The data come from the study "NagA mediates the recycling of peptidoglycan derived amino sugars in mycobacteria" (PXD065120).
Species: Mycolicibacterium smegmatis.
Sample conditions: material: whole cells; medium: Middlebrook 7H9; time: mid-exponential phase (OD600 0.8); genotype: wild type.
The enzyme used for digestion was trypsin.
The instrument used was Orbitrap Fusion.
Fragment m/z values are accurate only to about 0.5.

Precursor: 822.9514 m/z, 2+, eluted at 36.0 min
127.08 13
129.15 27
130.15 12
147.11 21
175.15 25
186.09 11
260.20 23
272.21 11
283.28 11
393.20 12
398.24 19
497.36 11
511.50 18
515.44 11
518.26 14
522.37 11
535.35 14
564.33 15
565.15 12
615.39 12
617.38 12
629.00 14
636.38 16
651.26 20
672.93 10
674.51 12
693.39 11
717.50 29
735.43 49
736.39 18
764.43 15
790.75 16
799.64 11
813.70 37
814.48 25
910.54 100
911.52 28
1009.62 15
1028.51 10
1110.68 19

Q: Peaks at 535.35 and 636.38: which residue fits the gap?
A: The match is threonine (T): gap 101.03, residue mass 101.05.

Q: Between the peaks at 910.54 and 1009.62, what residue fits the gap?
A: The distance between the peaks is 99.08, which fits the residue mass of valine (V), 99.07.

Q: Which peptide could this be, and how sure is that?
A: GPKDHTVPPVVEELK
Confidence: 99%
Alternatives: none

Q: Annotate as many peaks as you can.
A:
ion	m/z
a2	127.08
y1-H2O	129.15
y1	147.11
y2	260.20
b3	283.28
b4	398.24
b5-NH3 or y4	518.26
b5	535.35
b11^2	564.33
y5	617.38
b12^2	629.00
b6	636.38
b13^2	693.39
b7	735.43
b7+i	736.39
y8	910.54
y9	1009.62
b10	1028.51
y10	1110.68

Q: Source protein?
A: Acyl-CoA dehydrogenase (MSMEG_0102, A0QNN0), residues 42 to 56; the same sequence is also encoded elsewhere (other genes: 1).

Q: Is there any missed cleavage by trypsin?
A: 1 (after K3).

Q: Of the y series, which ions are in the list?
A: y1, y2, y5, y8, y9 and y10.

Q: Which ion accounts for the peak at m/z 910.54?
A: m/z 910.54 is due to y8, that is, the last 8 residues (PPVVEELK), charge 1+.